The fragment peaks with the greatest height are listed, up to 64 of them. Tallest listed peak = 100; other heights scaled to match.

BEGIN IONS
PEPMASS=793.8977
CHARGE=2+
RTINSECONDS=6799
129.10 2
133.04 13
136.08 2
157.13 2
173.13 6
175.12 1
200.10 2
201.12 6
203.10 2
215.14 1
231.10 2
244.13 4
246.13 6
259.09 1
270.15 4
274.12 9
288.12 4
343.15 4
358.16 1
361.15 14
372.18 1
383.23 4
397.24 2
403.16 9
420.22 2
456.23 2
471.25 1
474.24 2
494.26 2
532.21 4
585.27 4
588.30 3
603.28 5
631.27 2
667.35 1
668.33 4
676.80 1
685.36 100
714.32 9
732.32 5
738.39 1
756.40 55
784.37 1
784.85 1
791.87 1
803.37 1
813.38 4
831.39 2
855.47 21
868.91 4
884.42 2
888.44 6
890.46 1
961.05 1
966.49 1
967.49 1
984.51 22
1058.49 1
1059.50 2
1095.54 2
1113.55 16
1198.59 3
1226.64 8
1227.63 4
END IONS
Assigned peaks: 175.12 is y1, 420.22 is y4, 588.30 is y6, 685.36 is y7, 756.40 is y8, 855.47 is y9, 984.51 is y10, 1113.55 is y11, 1226.64 is y12, 201.12 is b2, 361.15 is b3, 474.24 is b4, 603.28 is b5, 732.32 is b6, 831.39 is b7, 667.35 is y7-H2O, 668.33 is y7-NH3, 738.39 is y8-H2O, 966.49 is y10-H2O, 967.49 is y10-NH3, 1095.54 is y11-H2O, 343.15 is b3-H2O, 456.23 is b4-H2O, 585.27 is b5-H2O, 714.32 is b6-H2O, 813.38 is b7-H2O, 884.42 is b8-H2O, 173.13 is a2, 231.10 is internal-EE-CO, 246.13 is internal-LC[+57.0215]-CO, 259.09 is internal-EE, 274.12 is internal-LC[+57.0215], 358.16 is internal-EEV, 372.18 is internal-LEE, 403.16 is internal-C[+57.0215]LE, 471.25 is internal-LEEV, 532.21 is internal-C[+57.0215]LEE, 133.04 is immonium C(cam)
Interpretation: SLC[+57.0215]LEEVAPPASGTR (prob. 99%)
Mods: carbamidomethylation on C3
Elemental formula: C66H111N19O24S
Monoisotopic mass: 1585.7770 Da
Bonds covered: 10 of 14
Source protein: Endophilin-B2 (SH3GLB2, Q9NR46)
Location: 324-338
Residues the ladder does not order: S1-L2, P10-A11, S12-T14

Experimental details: The sample was taken from Homo sapiens. Experimental condition: material: colorectal tissue, microdissected cells (FFPE); clinical group: adenoma. Fragmentation: HCD.